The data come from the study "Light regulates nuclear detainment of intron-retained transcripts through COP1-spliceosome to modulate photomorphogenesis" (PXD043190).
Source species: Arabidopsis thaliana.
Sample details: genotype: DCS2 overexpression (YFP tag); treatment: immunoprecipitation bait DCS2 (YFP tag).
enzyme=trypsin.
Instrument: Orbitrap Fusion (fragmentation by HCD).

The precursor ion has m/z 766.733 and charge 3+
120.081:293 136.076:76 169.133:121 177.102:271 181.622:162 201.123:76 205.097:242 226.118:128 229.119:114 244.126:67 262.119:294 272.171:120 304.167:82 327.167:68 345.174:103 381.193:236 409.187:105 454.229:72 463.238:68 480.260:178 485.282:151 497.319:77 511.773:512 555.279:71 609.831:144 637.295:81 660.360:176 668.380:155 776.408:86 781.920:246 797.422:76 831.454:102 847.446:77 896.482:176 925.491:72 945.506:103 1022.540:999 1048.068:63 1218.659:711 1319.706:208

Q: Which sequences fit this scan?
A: GFGFVEVGSVTPVPQEGNPKPR, secure, 99%

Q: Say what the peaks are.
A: [(120.081, "imm F"), (177.102, "a2"), (201.123, "VT internal"), (205.097, "b2"), (226.118, "PQ internal"), (229.119, "VE internal"), (262.119, "b3"), (272.171, "y2"), (304.167, "GFV internal"), (345.174, "GSVT internal"), (381.193, "a4"), (409.187, "b4"), (454.229, "VPQE internal"), (497.319, "y4"), (511.773, "y9++"), (609.831, "y11++"), (637.295, "b6"), (660.360, "y12++"), (668.380, "y6"), (781.920, "y15++"), (797.422, "y7"), (831.454, "y16++"), (925.491, "y8"), (945.506, "y18++"), (1022.540, "y9"), (1218.659, "y11"), (1319.706, "y12")]